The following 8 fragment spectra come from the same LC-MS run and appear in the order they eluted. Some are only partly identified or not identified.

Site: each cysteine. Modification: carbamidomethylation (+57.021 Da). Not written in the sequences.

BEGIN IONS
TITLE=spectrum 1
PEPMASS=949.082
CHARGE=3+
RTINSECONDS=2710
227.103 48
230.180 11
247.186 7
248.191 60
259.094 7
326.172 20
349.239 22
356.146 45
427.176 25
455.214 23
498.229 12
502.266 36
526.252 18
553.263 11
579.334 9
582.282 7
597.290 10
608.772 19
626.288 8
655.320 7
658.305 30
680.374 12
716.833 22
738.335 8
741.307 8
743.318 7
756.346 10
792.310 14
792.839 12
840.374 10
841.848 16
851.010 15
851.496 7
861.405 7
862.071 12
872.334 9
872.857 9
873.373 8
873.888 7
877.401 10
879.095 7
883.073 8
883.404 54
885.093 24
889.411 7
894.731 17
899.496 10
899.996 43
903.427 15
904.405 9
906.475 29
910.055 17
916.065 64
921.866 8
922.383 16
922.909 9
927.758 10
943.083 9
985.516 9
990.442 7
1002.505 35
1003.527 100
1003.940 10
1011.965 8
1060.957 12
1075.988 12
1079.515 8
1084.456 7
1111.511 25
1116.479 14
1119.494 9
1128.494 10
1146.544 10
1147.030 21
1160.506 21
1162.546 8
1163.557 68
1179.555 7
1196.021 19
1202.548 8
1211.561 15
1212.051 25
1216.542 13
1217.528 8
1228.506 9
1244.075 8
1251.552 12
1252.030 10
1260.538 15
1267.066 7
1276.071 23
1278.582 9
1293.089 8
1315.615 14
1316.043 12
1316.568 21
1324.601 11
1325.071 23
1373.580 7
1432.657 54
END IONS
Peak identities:
ion	m/z
y2	248.191
y3	349.239
y5	579.334
y6	680.374
y8	906.475
y9	1003.527
y9 2+	502.266
y10	1163.557
y10 2+	582.282
y11	1278.582
y13	1432.657
y13 2+	716.833
y16 2+	922.383
y18 2+	1060.957
y20 2+	1160.506
y21 2+	1196.021
y22 2+	1260.538
y23 2+	1325.071
y24 2+	1373.580
y24 3+	916.065
b3	326.172
b4	455.214
b5	526.252
b6	597.290
b8	840.374
b9	1002.505
b15 2+	841.848
b16 2+	921.866
y2-H2O	230.180
y9-H2O	985.516
y18-H3PO4 2+	1011.965
y19-H3PO4 2+	1075.988
y19-NH3 2+	1116.479
y20-H3PO4 2+	1111.511
y20-CH4SO 2+	1128.494
y21-H3PO4 2+	1147.030
y22-H3PO4 2+	1211.561
y22-NH3 2+	1252.030
y23-H3PO4 2+	1276.071
y23-H2O 2+	1316.043
y24-H3PO4 2+	1324.601
b12-H3PO4	1315.615
b12-H3PO4 2+	658.305
prec-H2O 3+	943.083
internal PE	227.103
internal EE	259.094
internal PEE	356.146
Possible peptides:
* VPEEAAQDR(+6.02)PM(+15.99)S(+79.97)PGDCPPETTETPK(+4.03) (confidence 99%)
Theoretical neutral mass: 2844.2228 Da

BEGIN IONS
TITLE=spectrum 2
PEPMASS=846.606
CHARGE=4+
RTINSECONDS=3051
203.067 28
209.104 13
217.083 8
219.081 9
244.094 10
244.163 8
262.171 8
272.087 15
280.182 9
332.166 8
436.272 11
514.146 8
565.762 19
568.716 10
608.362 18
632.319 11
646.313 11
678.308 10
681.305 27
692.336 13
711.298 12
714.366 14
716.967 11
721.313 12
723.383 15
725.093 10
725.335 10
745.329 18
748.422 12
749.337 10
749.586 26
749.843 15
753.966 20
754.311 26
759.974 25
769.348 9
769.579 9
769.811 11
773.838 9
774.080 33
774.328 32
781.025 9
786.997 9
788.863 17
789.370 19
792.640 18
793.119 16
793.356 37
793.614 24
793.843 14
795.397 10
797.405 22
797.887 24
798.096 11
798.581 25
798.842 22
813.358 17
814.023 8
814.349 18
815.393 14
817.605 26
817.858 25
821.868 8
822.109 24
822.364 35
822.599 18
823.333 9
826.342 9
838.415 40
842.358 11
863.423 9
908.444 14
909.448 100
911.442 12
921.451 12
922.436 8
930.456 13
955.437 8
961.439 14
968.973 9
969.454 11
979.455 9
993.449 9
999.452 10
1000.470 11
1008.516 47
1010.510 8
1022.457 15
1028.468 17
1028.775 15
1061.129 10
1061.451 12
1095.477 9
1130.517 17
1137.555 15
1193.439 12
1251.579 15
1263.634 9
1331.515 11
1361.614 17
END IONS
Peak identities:
ion	m/z
y2	280.182
y5	608.362
y6	723.383
y7	838.415
y8	909.448
y9	1008.516
y10	1137.555
y11	1251.579
y15 2+	863.423
y17 2+	968.973
y17 3+	646.313
y28 3+	1061.129
b2	203.067
b11	1193.439
b21 3+	792.640
y2-H2O	262.171
y16-H2O 2+	911.442
b3-H3PO4	272.087
b11-H3PO4	1095.477
prec-H3PO4 4+	822.109
prec-NH3 4+	842.358
prec-H3PO4 4+ M+1	822.364
Possible peptides:
* DSS(+79.97)DSGVR(+6.02)SSESS(+79.97)PNHSLHNEVADDSQLEK(+4.03) (confidence 20%)
* DSSDSGVR(+6.02)S(+79.97)SESS(+79.97)PNHSLHNEVADDSQLEK(+4.03) (confidence 15%)
* DSSDS(+79.97)GVR(+6.02)SSESS(+79.97)PNHSLHNEVADDSQLEK(+4.03) (confidence 15%)
* DSSDSGVR(+6.02)SS(+79.97)ESS(+79.97)PNHSLHNEVADDSQLEK(+4.03) (confidence 15%)
* another sequence or form (confidence 35%)
The doubt is over which residue is modified.

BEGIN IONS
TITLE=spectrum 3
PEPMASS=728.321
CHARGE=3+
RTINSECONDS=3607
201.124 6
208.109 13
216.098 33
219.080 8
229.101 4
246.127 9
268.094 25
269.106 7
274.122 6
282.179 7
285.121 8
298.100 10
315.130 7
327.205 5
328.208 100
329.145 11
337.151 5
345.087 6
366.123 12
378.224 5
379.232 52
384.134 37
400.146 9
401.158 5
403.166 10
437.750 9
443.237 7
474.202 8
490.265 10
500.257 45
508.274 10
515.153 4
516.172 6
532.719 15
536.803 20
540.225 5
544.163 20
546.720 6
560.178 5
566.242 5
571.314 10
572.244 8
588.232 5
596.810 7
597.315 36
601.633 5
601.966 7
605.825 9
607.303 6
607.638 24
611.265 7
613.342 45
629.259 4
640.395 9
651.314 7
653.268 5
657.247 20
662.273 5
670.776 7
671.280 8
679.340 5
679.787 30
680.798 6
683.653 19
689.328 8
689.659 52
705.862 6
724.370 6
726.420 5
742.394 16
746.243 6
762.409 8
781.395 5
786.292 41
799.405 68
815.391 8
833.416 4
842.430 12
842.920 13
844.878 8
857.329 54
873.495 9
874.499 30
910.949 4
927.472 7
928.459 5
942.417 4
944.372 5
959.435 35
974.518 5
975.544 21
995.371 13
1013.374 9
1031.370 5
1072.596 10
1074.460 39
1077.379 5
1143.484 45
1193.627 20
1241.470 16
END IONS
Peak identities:
ion	m/z
y2	282.179
y3	379.232
y4	508.274
y5	640.395
y7	874.499
y7 2+	437.750
y8	975.544
y9	1072.596
y9 2+	536.803
b3	384.134
b4	544.163
b5	657.247
b6	786.292
b7	857.329
y4-H2O	490.265
y4-NH3 2+	246.127
y10-H3PO4 2+	571.314
b3-H2O	366.123
b9-H3PO4	1013.374
b12-H3PO4 2+	679.787
a2	219.080
a4	516.172
a5	629.259
internal CLE	403.166
internal CLEA	474.202
internal HCLE	540.225
Possible peptides:
* DMHCLEASS(+79.97)PTFSK(+4.03)EPMK(+4.03) (confidence 95%)
Theoretical neutral mass: 2181.9386 Da

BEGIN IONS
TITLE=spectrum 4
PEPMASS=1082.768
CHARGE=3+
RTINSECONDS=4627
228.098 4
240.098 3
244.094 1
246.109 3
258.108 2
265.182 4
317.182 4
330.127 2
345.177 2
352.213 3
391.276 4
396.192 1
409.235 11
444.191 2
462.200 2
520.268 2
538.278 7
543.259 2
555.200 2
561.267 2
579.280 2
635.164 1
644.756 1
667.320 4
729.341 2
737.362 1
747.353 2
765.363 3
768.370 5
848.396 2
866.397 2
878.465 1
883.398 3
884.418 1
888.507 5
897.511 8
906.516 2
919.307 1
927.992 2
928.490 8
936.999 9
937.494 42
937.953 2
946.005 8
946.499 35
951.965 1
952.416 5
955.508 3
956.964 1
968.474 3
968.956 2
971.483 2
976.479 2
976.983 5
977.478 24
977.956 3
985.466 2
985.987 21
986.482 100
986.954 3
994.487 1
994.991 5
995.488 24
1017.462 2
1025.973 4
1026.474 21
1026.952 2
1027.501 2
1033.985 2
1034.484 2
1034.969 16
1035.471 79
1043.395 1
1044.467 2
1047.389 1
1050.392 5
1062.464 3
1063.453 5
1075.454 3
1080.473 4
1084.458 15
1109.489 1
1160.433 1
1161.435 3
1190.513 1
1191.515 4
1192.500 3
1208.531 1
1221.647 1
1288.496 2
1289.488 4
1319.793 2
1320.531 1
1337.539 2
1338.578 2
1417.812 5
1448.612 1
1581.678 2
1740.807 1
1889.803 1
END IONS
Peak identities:
ion	m/z
y2	265.182
y3	352.213
y4	409.235
y5	538.278
y6	667.320
y7	768.370
y8	883.398
y9	1050.392
b3	246.109
b4	345.177
b6	579.280
b7	765.363
b8	866.397
b10	1109.489
y5-H2O	520.268
y9-H3PO4	952.416
y10-H3PO4	1080.473
y10-H2O	1160.433
y10-NH3	1161.435
y11-H3PO4	1208.531
y11-H2O	1288.496
y11-NH3	1289.488
y11-H2O 2+	644.756
b3-H2O	228.098
b6-H2O	561.267
b7-H2O	747.353
b8-H2O	848.396
a4	317.182
a7	737.362
Possible peptides:
* STGVSFWTQDSDENEQEQQS(+79.97)DTEEGSNK(+4.03) (confidence 90%)
Theoretical neutral mass: 3245.2732 Da

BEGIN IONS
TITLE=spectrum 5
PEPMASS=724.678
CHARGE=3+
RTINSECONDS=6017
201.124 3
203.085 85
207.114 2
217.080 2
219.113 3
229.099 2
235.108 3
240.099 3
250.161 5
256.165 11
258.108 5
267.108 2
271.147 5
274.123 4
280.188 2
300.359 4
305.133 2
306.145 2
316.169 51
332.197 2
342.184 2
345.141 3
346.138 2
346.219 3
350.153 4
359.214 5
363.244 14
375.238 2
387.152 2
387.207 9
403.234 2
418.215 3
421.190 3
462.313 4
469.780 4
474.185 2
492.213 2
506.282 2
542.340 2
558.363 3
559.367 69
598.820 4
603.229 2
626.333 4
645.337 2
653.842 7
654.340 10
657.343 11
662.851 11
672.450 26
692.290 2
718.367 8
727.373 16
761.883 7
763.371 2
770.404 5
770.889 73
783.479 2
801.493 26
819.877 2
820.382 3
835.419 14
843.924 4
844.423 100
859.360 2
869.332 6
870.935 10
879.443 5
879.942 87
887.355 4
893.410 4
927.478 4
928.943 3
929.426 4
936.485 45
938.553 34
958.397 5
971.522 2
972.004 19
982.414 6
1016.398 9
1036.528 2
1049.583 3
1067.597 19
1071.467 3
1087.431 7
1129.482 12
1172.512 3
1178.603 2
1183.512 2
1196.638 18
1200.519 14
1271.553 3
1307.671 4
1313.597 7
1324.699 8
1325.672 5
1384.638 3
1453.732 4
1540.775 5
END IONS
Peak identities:
ion	m/z
y5	657.343
y8	1036.528
y13 2+	819.877
y14 2+	893.410
b2	203.085
b3	316.169
b4	387.207
y2-H3PO4	250.161
y3-H3PO4	363.244
y4-H3PO4	462.313
y5-H3PO4	559.367
y5-H3PO4 2+	280.188
y6-H3PO4	672.450
y7-H3PO4	801.493
y8-H3PO4	938.553
y8-H3PO4 2+	469.780
y9-H3PO4	1067.597
y10-H3PO4	1196.638
y10-H3PO4 2+	598.820
y11-H3PO4	1324.699
y11-H3PO4 2+	662.851
y12-H3PO4	1453.732
y12-H3PO4 2+	727.373
y13-H3PO4	1540.775
y13-H3PO4 2+	770.889
y14-H3PO4 2+	844.423
y15-H3PO4 2+	879.942
y16-H3PO4 2+	936.485
y17-H3PO4 2+	972.004
a4	359.214
internal FS-CO	207.114
internal AF	219.113
internal FS	235.108
internal EQ-H2O	240.099
internal ALA	256.165
internal EQ	258.108
internal EH	267.108
internal AFS	306.145
internal LAF	332.197
internal SEQ	345.141
internal EQE	387.152
internal ALAF	403.234
internal SEQE	474.185
y13 2+ M+1	820.382
Possible peptides:
* MALAFSEQEEHELPVLS(+79.97)R(+6.02) (confidence 99%)
Theoretical neutral mass: 2171.0066 Da

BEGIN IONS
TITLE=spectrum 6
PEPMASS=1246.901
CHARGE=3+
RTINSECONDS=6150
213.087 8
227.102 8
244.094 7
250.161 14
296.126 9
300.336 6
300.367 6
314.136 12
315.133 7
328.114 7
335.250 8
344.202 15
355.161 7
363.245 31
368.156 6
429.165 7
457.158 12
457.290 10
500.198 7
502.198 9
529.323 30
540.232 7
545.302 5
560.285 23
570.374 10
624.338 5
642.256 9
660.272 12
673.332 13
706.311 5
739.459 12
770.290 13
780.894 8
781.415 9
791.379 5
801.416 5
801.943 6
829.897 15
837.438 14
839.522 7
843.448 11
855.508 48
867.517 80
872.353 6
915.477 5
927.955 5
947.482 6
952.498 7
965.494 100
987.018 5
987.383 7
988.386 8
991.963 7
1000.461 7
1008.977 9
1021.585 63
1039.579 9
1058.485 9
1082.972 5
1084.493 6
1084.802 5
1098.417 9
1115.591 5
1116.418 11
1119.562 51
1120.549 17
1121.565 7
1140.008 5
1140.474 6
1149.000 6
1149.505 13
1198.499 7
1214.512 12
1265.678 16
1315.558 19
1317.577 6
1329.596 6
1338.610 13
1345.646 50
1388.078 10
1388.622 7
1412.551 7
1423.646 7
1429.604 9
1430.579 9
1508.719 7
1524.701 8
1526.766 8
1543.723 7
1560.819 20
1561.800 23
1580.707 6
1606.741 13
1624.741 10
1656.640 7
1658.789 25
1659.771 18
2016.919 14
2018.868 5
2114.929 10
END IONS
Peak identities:
ion	m/z
y2	344.202
y3	457.290
y4	570.374
y7	855.508
y9	1119.562
y9 2+	560.285
y11	1345.646
y11 2+	673.332
y14	1658.789
y14 2+	829.897
y18	2114.929
b2	250.161
b3	363.245
b7	837.438
b8	965.494
b11	1338.610
b14	1624.741
y9-H3PO4	1021.585
y11-H3PO4 2+	624.338
y13-H2O	1543.723
y14-H3PO4	1560.819
y18-H3PO4 2+	1008.977
b5-H3PO4	529.323
b7-H3PO4	739.459
b8-H3PO4	867.517
b8-H2O	947.482
b14-H3PO4	1526.766
b14-H2O	1606.741
b18-CH4SO	2016.919
b18-H3PO4 2+	991.963
a3	335.250
internal PD	213.087
internal PE	227.102
internal TPD-H2O	296.126
internal TPD	314.136
internal PDD	328.114
internal QPE	355.161
internal TPDD	429.165
internal PDDE	457.158
internal QPEM(+15.99)	502.198
internal PSEPE	540.232
internal PEM(+15.99)QGT	660.272
Possible peptides:
* SR(+6.02)IPS(+79.97)PLQPEM(+15.99)QGTPDDEPSEPEPS(+79.97)PSTLIYR(+6.02) (confidence 90%)
Theoretical neutral mass: 3737.6612 Da

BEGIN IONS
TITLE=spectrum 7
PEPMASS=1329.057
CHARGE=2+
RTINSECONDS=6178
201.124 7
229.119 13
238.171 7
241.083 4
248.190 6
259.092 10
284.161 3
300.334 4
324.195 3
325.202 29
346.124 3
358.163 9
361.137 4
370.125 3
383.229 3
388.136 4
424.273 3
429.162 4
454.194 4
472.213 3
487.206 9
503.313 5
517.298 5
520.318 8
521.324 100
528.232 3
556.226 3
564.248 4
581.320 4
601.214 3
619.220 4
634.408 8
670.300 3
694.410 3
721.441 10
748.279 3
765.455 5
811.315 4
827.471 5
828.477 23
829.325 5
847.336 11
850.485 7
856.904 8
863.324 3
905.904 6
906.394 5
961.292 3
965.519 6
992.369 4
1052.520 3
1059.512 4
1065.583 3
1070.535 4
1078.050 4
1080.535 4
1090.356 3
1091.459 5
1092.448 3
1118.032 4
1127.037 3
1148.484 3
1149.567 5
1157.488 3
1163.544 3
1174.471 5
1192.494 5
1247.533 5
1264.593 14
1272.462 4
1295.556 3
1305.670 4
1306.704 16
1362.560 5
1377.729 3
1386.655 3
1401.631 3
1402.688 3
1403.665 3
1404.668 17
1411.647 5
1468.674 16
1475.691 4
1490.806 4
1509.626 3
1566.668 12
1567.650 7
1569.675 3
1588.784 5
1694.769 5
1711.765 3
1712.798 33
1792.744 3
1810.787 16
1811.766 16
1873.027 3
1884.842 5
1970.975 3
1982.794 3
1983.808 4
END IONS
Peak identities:
ion	m/z
y2	238.171
y3	325.202
y4	424.273
y5	521.324
y6	634.408
y7	721.441
y8	850.485
y9	965.519
y10	1080.535
y11	1247.533
y12	1362.560
y13	1509.626
y14	1566.668
y16	1810.787
y16 2+	905.904
y18	1982.794
b2	229.119
b3	358.163
b4	487.206
b8	847.336
b10	1091.459
b11	1148.484
b12	1295.556
y5-H2O	503.313
y11-H3PO4	1149.567
y12-H3PO4	1264.593
y13-H3PO4	1411.647
y14-H3PO4	1468.674
y16-H3PO4	1712.798
y16-H2O	1792.744
y16-H3PO4 2+	856.904
y18-H3PO4	1884.842
b5-H2O	556.226
b8-H2O	829.325
a2	201.124
internal EE-H2O	241.083
internal EE	259.092
internal PVS	284.161
internal EES	346.124
internal STGD	361.137
internal EEE-H2O	370.125
internal EEE	388.136
internal PFGFD	564.248
y18 M+1	1983.808
Possible peptides:
* VEEESTGDPFGFDS(+79.97)DDESLPVSSK(+4.03) (confidence 99%)
Theoretical neutral mass: 2656.0891 Da

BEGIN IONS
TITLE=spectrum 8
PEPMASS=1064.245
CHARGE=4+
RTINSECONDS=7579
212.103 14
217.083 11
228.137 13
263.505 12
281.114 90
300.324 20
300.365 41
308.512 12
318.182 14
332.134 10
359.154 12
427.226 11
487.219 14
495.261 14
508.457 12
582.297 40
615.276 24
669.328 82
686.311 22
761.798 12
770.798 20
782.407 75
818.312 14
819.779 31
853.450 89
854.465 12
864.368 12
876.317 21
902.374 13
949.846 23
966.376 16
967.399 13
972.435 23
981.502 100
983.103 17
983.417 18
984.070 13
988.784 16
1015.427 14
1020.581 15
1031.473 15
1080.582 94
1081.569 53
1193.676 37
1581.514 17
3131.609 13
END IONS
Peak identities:
ion	m/z
y4	495.261
y5	582.297
y6	669.328
y7	782.407
y8	853.450
y8 2+	427.226
y9	981.502
y10	1080.582
y11	1193.676
b4	359.154
b5	487.219
b6	615.276
b7	686.311
b9	902.374
b27 3+	983.417
b3-H2O	212.103
internal SE	217.083
internal VQ	228.137
Possible peptides:
* AASEQQADTSGGDS(+79.97)PK(+4.03)DES(+79.97)K(+4.03)PPFSYAQLIVQAISSAQDR(+6.02) (confidence 20%)
* AASEQQADTSGGDS(+79.97)PK(+4.03)DESK(+4.03)PPFS(+79.97)YAQLIVQAISSAQDR(+6.02) (confidence 20%)
* AASEQQADTS(+79.97)GGDS(+79.97)PK(+4.03)DESK(+4.03)PPFSYAQLIVQAISSAQDR(+6.02) (confidence 15%)
* AASEQQADTSGGDSPK(+4.03)DES(+79.97)K(+4.03)PPFS(+79.97)YAQLIVQAISSAQDR(+6.02) (confidence 5%)
* another sequence or form (confidence 40%)
The doubt is over which residue is modified.

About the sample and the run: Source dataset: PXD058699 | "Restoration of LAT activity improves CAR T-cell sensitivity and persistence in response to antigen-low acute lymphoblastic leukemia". This sample is of Homo sapiens origin. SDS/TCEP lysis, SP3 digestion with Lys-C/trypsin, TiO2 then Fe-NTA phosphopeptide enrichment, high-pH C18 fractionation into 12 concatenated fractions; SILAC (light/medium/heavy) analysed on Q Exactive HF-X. Conditions of this sample: strain: Jurkat (CD22BBz CAR clone) co-incubated with NALM6; material: cells; time: 15 min co-incubation; extract: phosphopeptides (TiO2 and Fe-NTA enrichment); fraction: high pH fraction 6. Digestion enzyme: trypsin. MS/MS on Q Exactive HF-X, fragmentation by HCD.